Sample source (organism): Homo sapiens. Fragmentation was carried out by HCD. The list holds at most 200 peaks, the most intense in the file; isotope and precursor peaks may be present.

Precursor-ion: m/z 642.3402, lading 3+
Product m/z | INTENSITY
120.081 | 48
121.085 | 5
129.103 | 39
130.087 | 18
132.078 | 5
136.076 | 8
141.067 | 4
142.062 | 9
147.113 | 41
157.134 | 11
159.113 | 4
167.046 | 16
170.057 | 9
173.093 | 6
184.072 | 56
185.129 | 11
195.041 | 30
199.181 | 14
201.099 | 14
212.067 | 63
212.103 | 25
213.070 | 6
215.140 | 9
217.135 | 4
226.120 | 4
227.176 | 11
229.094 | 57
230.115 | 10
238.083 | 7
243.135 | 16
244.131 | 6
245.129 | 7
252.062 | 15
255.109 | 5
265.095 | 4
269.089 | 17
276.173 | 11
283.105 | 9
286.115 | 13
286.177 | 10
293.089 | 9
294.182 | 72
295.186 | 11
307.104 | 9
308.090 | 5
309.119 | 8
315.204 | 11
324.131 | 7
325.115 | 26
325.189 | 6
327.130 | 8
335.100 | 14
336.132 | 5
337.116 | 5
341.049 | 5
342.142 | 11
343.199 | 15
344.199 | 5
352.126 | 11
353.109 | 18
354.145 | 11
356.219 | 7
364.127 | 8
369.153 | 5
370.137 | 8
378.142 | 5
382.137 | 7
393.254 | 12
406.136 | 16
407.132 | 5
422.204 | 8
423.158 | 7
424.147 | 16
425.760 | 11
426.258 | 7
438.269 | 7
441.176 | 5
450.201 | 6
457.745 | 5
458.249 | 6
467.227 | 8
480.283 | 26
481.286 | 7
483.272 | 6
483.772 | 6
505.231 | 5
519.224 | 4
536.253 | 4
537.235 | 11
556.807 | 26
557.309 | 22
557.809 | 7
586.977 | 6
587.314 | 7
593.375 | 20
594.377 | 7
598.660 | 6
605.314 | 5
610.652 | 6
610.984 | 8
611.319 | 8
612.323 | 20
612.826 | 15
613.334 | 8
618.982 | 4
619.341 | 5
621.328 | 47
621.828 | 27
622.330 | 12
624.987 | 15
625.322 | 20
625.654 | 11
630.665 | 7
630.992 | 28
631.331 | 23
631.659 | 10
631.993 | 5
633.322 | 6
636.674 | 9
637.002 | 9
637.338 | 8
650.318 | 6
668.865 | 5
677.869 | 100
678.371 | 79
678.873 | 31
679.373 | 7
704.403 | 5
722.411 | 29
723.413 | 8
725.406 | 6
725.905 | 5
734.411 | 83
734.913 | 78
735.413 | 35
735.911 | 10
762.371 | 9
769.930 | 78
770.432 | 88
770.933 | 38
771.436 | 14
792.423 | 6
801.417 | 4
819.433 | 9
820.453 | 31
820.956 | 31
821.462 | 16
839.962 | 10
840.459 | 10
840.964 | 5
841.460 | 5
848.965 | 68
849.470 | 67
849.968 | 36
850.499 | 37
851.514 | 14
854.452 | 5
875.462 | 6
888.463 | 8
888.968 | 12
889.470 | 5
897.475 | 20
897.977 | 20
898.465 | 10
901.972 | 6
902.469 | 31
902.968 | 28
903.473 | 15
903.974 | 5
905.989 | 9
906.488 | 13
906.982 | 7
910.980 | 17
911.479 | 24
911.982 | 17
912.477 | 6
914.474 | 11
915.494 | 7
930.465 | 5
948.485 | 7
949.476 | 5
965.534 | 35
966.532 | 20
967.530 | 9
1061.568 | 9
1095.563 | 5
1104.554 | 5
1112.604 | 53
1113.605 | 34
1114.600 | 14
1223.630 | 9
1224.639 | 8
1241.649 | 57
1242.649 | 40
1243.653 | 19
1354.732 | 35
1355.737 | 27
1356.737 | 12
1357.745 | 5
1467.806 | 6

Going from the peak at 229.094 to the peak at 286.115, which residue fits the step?
A residue mass of 57.021, that of glycine (G), matches the observed gap of 57.021.

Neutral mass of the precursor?
From (m/z − 1.00728) × 3 we get 1923.999 Da.

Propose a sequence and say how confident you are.
NNGTALLEFDKELSVFK
P(correct): 99%
Lower-ranked matches: -

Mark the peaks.
677.869 = y11²⁺, 770.432 = y13²⁺ 13C, 734.411 = y12²⁺, 678.371 = y11²⁺ 13C, 734.913 = y12²⁺ 13C, 769.930 = y13²⁺, 294.182 = y2, 848.965 = y15²⁺, 849.470 = y15²⁺ 13C, 212.067 = b2-NH3, 1241.649 = y10, 229.094 = b2, 1112.604 = y9, 120.081 = immonium F, 621.328 = y10²⁺, 147.113 = y1, 1242.649 = y10 13C, 129.103 = y1-H2O, 770.933 = y13²⁺ 13C2, 850.499 = y7, 849.968 = y15²⁺ 13C2, 735.413 = y12²⁺ 13C2, 965.534 = y8, 1354.732 = y11, 1113.605 = y9 13C, 820.453 = y14²⁺, 820.956 = y14²⁺ 13C, 678.873 = y11²⁺ 13C2, 722.411 = y6, 621.828 = y10²⁺ 13C, 1355.737 = y11 13C, 480.283 = y4, 556.807 = y9²⁺, 212.103 = internal GTA-H2O, 557.309 = y9²⁺ 13C, 966.532 = y8 13C, 897.977 = y16-NH3²⁺ 13C, 897.475 = y16-NH3²⁺, 612.323 = y10-H2O²⁺, 1243.653 = y10 13C2, 130.087 = y1-NH3, 269.089 = b3-NH3, 243.135 = internal LE, 821.462 = y14²⁺ 13C2, 612.826 = y10-H2O²⁺ 13C, 343.199 = internal GTAL, 1114.600 = y9 13C2, 201.099 = a2, 771.436 = y13²⁺ 13C3, 199.181 = internal LL-CO, 286.115 = b3, 906.488 = y16²⁺ 13C, 1356.737 = y11 13C2, 622.330 = y10²⁺ 13C2, 393.254 = y3, 276.173 = y2-H2O, 185.129 = internal AL, 295.186 = y2 13C, 425.760 = y7²⁺, 227.176 = internal LL, 157.134 = internal AL-CO, 839.962 = y15-H2O²⁺, 286.177 = internal TAL, 230.115 = internal GTA, 840.459 = y15-H2O²⁺ 13C, 735.911 = y12²⁺ 13C3, 1223.630 = y10-H2O, 905.989 = y16²⁺, 967.530 = y8 13C2, 215.140 = internal LE-CO, 370.137 = b4-NH3, 723.413 = y6 13C, 1224.639 = y10-H2O 13C, 679.373 = y11²⁺ 13C3, 906.982 = y16²⁺ 13C2, 557.809 = y9²⁺ 13C2, 481.286 = y4 13C, 426.258 = y7²⁺ 13C, 356.219 = internal LLE, 725.406 = y12-H2O²⁺, 173.093 = internal TA, 244.131 = internal DK, 483.272 = y8²⁺, 1467.806 = y12, 213.070 = b2-NH3 13C, 483.772 = y8²⁺ 13C, 668.865 = y11-H2O²⁺, 505.231 = internal LEFD, 841.460 = y15-H2O²⁺ 13C3, 369.153 = b4-H2O, 725.905 = y12-H2O²⁺ 13C, 840.964 = y15-H2O²⁺ 13C2, 704.403 = y6-H2O, 1357.745 = y11 13C3, 121.085 = immonium F 13C, 441.176 = b5-NH3

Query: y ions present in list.
y1, y2, y3, y4, y6, y7, y8, y9, y10, y11, y12, y13, y14, y15 and y16.

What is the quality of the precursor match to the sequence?
Against the calculated m/z of 642.3387, the error is +2.4 ppm.

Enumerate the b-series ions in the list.
b2 and b3.